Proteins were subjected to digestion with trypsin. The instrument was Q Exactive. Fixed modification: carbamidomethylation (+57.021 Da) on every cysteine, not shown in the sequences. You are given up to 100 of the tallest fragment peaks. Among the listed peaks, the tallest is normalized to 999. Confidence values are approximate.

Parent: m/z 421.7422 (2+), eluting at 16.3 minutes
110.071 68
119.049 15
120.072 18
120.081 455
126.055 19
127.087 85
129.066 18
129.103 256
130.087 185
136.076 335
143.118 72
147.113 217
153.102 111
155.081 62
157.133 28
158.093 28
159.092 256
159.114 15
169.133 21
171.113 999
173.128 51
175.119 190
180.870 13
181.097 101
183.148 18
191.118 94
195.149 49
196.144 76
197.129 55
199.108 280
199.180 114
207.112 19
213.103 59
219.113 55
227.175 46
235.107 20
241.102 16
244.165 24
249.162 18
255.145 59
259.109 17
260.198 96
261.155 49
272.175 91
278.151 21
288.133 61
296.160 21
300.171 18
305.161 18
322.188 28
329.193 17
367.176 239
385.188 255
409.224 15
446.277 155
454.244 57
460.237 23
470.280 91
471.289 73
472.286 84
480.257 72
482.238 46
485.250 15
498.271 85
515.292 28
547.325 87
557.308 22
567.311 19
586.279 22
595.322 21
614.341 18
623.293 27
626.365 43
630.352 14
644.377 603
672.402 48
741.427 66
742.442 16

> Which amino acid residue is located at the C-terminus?
Lysine (K).

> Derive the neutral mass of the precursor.
Using (m/z − 1.00728) × 2, the mass is 841.470 Da.

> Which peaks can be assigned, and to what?
y1-H2O at 129.10; y1-NH3 at 130.09; y1 at 147.11; Imm-W at 159.09; a2 at 171.11; b2-H2O at 181.10; b2 at 199.11; y2 at 260.20; int. WL-CO at 272.18; b3-H2O at 278.15; int. TW at 288.13; b3 at 296.16; int. WL at 300.17; int. PTW-H2O at 367.18; int. PTW at 385.19; y3 at 446.28; int. PPTW at 482.24; int. PTWL at 498.27; y4 at 547.33; int. PPTWL at 595.32; y5-H2O at 626.37; y5 at 644.38; y6 at 741.43

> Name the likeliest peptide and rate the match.
TPPTWLK (firm, 99%)

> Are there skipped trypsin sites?
No missed cleavages.

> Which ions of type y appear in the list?
y1, y2, y3, y4, y5 and y6.

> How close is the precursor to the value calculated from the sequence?
With a calculated m/z of 421.7422, the error comes to +0.1 ppm.

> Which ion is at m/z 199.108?
The identity of the m/z 199.108 peak is b2: the first 2 residues (TP), charge 1+.